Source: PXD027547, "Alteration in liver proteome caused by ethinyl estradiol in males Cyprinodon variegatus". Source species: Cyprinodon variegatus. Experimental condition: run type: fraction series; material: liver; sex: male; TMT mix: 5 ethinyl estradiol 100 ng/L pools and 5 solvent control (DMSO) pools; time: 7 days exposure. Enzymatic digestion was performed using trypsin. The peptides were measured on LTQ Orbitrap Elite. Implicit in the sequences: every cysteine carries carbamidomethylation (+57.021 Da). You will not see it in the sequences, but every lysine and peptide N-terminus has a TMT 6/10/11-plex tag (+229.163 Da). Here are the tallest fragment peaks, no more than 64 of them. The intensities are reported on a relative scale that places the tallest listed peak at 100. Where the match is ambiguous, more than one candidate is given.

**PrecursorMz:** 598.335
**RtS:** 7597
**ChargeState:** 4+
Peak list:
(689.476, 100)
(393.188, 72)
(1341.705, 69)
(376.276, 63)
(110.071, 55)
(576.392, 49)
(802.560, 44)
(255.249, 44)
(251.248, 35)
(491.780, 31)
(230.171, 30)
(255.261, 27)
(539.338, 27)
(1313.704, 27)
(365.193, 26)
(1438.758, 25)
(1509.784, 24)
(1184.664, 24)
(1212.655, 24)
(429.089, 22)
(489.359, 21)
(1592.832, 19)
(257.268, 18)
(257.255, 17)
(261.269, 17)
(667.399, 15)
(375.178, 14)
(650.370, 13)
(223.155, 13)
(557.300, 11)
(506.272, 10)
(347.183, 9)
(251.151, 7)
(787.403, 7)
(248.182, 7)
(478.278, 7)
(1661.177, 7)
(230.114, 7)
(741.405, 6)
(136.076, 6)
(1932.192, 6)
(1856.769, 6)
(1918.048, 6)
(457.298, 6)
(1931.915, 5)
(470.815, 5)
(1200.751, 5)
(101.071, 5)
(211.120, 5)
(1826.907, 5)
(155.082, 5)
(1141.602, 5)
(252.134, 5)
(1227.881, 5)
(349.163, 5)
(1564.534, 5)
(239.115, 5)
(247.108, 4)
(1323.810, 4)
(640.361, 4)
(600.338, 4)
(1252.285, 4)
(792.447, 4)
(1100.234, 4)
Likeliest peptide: VN(deam)GRPLDMVEPATLQYK 0.95
Explained intensity: 36%
Protein: Small ribosomal subunit protein uS9 (A0A3Q2EBC2)
Position in protein: 34-50
Protein's organism: Cyprinodon variegatus
Precursor neutral mass: 2389.311 Da
Marked peaks: 101.071 = Q immonium, 136.076 = Y immonium, 230.171 = intact tag, 376.276 = y1, 491.780 = b7^2, 539.338 = y2, 557.300 = b8^2, 640.361 = b4-NH3, 650.370 = y3-NH3, 667.399 = y3, 1184.664 = a9, 1212.655 = b9, 1313.704 = a10, 1341.705 = b10, 1438.758 = b11, 1509.784 = b12, 1592.832 = b13-H2O